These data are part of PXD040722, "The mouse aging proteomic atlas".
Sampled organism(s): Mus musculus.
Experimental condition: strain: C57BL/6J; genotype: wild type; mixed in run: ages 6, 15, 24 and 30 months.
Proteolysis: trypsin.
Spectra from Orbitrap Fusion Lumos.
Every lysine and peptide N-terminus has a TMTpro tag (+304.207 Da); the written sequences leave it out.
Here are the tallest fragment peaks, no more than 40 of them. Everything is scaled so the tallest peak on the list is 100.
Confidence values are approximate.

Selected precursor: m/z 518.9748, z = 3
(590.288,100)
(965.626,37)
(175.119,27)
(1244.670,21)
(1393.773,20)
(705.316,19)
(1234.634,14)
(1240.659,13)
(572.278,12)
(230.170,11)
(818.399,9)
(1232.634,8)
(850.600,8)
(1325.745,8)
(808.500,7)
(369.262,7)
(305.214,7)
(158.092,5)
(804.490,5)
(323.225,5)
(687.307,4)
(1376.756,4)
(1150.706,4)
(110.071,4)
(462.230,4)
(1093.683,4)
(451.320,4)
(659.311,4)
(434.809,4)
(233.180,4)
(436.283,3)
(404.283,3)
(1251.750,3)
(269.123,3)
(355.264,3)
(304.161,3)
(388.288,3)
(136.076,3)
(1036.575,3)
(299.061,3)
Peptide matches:
  KLN[Deamidated]QGTER, almost certain, 99%
Formula: C54[13C]14H117N15[15N]4O21 | Calculated mass: 1553.9023 Da | Share of listed intensity explained: 61% | Bonds covered: 7 of 7 | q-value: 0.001 | Protein match: NADPH--cytochrome P450 reductase (Por, P37040) | Location: 291-298 | Protein's organism: Mus musculus
Fragment matches: y1 at 175.119; y2 at 304.161; y4 at 462.230; y5 at 590.288; y6 at 705.316; y7 at 818.399; b1 2+ at 369.262; b2 at 850.600; b3 at 965.626; b4 at 1093.683; b5 at 1150.706; b6 at 1251.750; y1-NH3 at 158.092; y5-H2O at 572.278; y6-H2O at 687.307; tag ion at 305.214